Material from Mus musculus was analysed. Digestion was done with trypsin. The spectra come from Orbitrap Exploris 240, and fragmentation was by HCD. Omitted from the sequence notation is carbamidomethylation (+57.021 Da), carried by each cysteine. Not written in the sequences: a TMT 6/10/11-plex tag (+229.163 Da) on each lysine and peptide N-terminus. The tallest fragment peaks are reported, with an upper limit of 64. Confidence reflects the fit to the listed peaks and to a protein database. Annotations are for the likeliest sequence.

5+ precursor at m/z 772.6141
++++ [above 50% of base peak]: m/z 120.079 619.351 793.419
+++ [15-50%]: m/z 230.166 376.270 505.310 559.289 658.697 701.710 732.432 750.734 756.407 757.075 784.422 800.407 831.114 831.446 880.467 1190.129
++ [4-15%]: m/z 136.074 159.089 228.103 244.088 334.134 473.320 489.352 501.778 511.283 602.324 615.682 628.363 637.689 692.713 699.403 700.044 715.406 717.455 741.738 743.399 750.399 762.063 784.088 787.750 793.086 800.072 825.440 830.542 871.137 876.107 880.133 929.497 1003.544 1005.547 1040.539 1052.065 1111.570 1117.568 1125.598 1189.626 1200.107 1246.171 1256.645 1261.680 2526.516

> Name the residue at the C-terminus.
Lysine, symbol K.

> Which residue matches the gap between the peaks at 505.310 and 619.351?
Delta = 114.041; match: asparagine (N) (residue mass 114.043).

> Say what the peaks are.
120.079 is imm. F, 230.166 is intact tag, 244.088 is int NE, 334.134 is int FAD, 376.270 is y1, 501.778 is b5(2+), 505.310 is y2, 511.283 is b8(3+), 559.289 is b6(2+), 602.324 is y3-17, 615.682 is b11(3+), 619.351 is y3, 658.697 is b12(3+), 701.710 is b13(3+), 715.406 is y4-17, 732.432 is y4, 750.734 is b14(3+), 793.419 is b15(3+), 831.114 is b16(3+), 831.446 is b16(3+) iso1, 880.133 is b17(3+), 880.467 is b17(3+) iso1, 1003.544 is y7, 1052.065 is b13(2+), 1117.568 is b6, 1125.598 is b14(2+), 1189.626 is b15(2+), 1190.129 is b15(2+) iso1, 1246.171 is b16(2+)

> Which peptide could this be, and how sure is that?
ADKNDDGKLSLEEFQLFFADGVLNEK
Estimated probability: 99%
Next best: none

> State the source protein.
N-terminal EF-hand calcium-binding protein 2 (Necab2, Q91ZP9), residues 75 to 100.

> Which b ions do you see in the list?
b5, b6, b8, b11, b12, b13, b14, b15, b16 and b17.

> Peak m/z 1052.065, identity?
At m/z 1052.065 the ion is b13(2+), which denotes the first 13 residues (ADKNDDGKLSLEE), charge 2+.